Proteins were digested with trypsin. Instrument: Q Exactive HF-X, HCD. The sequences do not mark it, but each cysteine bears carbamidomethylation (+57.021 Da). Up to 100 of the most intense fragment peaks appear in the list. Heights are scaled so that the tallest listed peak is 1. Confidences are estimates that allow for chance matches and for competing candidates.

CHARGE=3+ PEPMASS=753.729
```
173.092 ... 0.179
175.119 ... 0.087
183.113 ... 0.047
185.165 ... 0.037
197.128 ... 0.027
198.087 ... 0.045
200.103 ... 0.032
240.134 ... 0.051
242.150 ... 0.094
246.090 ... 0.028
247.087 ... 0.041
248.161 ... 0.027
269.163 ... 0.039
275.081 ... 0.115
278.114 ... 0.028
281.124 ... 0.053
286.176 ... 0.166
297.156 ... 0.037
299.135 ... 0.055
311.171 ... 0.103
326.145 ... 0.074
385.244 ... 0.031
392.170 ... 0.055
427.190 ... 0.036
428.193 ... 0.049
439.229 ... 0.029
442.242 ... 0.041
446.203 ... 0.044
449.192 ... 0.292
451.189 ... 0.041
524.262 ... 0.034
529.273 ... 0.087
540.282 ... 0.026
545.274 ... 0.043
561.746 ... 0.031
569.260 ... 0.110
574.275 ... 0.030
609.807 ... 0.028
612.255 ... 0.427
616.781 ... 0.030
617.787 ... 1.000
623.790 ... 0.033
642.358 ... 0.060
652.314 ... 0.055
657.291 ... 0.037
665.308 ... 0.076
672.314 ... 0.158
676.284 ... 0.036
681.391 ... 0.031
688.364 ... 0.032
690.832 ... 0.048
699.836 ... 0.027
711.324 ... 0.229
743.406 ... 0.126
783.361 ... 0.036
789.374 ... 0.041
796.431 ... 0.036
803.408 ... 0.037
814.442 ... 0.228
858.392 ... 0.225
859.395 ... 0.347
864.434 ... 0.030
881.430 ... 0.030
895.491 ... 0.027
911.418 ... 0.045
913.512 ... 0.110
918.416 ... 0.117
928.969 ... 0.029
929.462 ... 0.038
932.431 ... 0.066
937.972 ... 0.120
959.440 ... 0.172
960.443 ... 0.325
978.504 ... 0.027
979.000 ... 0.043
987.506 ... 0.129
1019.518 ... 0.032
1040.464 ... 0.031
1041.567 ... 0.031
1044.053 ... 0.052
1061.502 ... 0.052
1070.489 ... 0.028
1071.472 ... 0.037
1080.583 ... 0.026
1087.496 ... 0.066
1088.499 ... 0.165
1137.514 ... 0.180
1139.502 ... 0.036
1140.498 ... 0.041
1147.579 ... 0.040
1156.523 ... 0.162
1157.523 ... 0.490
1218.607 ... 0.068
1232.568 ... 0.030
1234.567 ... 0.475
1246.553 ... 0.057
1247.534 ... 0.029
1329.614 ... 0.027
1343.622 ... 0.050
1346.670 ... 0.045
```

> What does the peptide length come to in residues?
21 amino acid residues.

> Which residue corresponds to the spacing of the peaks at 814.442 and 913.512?
For a gap of 99.070, the match is valine (V), with residue mass 99.068.

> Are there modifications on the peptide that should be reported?
No modification to report.

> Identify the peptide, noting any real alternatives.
{"TAIVFDRDTQAQVATLSGHTK": "near certain"}

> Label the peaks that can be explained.
173.092 -> b2; 248.161 -> y2; 286.176 -> b3; 385.244 -> b4; 442.242 -> y4; 529.273 -> y5; 609.807 -> b11 2+; 642.358 -> y6; 743.406 -> y7; 796.431 -> y8-H2O; 814.442 -> y8; 864.434 -> y16 2+; 895.491 -> y9-H2O; 913.512 -> y9; 928.969 -> b18-H2O 2+; 929.462 -> b18-NH3 2+; 937.972 -> b18 2+; 978.504 -> y18-H2O 2+; 979.000 -> y18-NH3 2+; 987.506 -> y18 2+; 1019.518 -> b9; 1041.567 -> y10; 1044.053 -> y19 2+; 1147.579 -> b10; 1218.607 -> b11; 1346.670 -> b12